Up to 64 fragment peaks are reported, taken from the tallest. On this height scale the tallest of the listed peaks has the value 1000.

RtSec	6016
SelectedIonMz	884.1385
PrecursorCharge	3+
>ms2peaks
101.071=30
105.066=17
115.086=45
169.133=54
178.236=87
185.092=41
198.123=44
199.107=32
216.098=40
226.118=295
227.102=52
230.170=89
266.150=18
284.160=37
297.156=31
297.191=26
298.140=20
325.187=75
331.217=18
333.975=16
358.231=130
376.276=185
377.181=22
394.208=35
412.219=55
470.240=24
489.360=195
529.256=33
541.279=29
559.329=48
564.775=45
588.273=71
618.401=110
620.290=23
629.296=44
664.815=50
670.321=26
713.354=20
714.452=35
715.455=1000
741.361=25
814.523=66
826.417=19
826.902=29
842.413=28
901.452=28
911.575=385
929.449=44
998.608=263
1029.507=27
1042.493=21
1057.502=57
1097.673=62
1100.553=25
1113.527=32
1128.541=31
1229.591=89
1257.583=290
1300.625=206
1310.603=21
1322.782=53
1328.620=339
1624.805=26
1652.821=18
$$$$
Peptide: SQTDRPPFQAEAPQVSPVPELK[TMT6plex]
Est. probability: 99%
Could also be: -
Calculated mass: 2649.3965 Da
Precursor error: -1.1 ppm
Matched intensity: 89%
Order not shown by the fragments: S1-Q2, T3-R5, P6-F8, P13-Q14
Peaks accounted for: 715.455 [y(4)] | 911.575 [y(6)] | 1328.620 [b(12)] | 226.118 [internal PQ] | 1257.583 [b(11)] | 998.608 [y(7)] | 1300.625 [a(12)] | 489.360 [y(2)] | 376.276 [y(1)] | 358.231 [y(4) 2+] | 618.401 [y(3)] | 1229.591 [a(11)] | 230.170 [cleaved tag] | 325.187 [internal PQV] | 588.273 [b(5)] | 814.523 [y(5)] | 1097.673 [y(8)] | 1057.502 [b(9)] | 412.219 [internal PQVS] | 1322.782 [y(10)] | 227.102 [internal PE] | 664.815 [b(12) 2+] | 564.775 [b(10) 2+] | 629.296 [b(11) 2+] | 929.449 [b(8)] | 198.123 [internal PQ-CO] | 185.092 [internal SP] | 216.098 [b(2)] | 284.160 [internal VSP] | 529.256 [b(9) 2+] | 199.107 [internal PE-CO] | 297.156 [internal APQ] | 1128.541 [b(10)] | 101.071 [Q immonium] | 826.902 [b(15) 2+] | 541.279 [internal PPFQA] | 901.452 [a(8)] | 1029.507 [a(9)] | 670.321 [internal PPFQAE] | 1100.553 [a(10)] | 470.240 [internal PPFQ] | 620.290 [b(11)-H2O 2+] | 1310.603 [b(12)-H2O] | 298.140 [internal EAP] | 266.150 [internal VSP-H2O]

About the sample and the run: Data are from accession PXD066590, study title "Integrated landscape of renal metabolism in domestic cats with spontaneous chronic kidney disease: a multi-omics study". Species sampled: Felis catus. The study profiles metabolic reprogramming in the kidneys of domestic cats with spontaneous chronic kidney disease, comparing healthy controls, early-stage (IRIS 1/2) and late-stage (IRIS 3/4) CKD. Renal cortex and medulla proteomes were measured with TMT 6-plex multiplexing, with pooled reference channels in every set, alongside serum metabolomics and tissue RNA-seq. Sample details: material: kidney medulla. Digestion: trypsin. Data were collected on Orbitrap Fusion Lumos.